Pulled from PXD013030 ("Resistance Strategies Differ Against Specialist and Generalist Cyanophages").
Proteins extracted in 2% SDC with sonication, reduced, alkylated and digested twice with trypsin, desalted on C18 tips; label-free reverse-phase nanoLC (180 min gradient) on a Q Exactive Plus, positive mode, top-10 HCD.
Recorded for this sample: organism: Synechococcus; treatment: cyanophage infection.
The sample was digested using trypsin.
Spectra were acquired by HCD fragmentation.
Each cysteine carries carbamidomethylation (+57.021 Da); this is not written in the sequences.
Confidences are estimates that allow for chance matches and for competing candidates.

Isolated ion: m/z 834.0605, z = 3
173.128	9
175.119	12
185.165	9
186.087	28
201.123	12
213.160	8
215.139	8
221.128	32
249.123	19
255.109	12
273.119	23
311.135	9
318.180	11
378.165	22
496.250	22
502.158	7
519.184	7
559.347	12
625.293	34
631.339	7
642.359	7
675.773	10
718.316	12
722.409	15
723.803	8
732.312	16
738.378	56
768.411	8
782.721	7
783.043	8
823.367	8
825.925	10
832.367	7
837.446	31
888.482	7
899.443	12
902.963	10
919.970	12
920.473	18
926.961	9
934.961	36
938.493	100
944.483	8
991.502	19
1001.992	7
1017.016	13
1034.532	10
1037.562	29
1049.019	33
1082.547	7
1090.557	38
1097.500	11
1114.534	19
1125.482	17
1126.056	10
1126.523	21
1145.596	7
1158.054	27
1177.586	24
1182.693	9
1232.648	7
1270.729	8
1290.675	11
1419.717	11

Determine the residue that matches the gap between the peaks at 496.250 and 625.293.
The step is 129.043; glutamate (E) has residue mass 129.043 and matches it.

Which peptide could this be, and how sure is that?
#1 ANSMDIAM(+15.99)DRDNLVTVIESAYR (90%)

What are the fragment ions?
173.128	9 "VT-CO internal"
175.119	12 "y1"
185.165	9 "LV-CO internal"
186.087	28 "b2"
201.123	12 "VT internal"
213.160	8 "LV internal"
215.139	8 "n/a"
221.128	32 "n/a"
249.123	19 "n/a"
255.109	12 "b3-H2O"
273.119	23 "b3"
311.135	9 "n/a"
318.180	11 "n/a"
378.165	22 "n/a"
496.250	22 "y4"
502.158	7 "b5-NH3"
519.184	7 "b5"
559.347	12 "n/a"
625.293	34 "y5"
631.339	7 "n/a"
642.359	7 "n/a"
675.773	10 "b12++"
718.316	12 "n/a"
722.409	15 "n/a"
723.803	8 "b13-NH3++"
732.312	16 "b13++"
738.378	56 "y6"
768.411	8 "y13++"
782.721	7 "n/a"
783.043	8 "n/a"
823.367	8 "b15-H2O++"
825.925	10 "y14++"
832.367	7 "b15++"
837.446	31 "y7"
888.482	7 "n/a"
899.443	12 "y15++"
902.963	10 "y16-CH4SO++"
919.970	12 "n/a"
920.473	18 "n/a"
926.961	9 "n/a"
934.961	36 "y16++"
938.493	100 "y8"
944.483	8 "n/a"
991.502	19 "y17++"
1001.992	7 "n/a"
1017.016	13 "y18-CH4SO++"
1034.532	10 "n/a"
1037.562	29 "y9"
1049.019	33 "y18++"
1082.547	7 "n/a"
1090.557	38 "n/a"
1097.500	11 "n/a"
1114.534	19 "y19++"
1125.482	17 "n/a"
1126.056	10 "y20-CH4SO++"
1126.523	21 "n/a"
1145.596	7 "n/a"
1158.054	27 "y20++"
1177.586	24 "n/a"
1182.693	9 "n/a"
1232.648	7 "n/a"
1270.729	8 "n/a"
1290.675	11 "n/a"
1419.717	11 "n/a"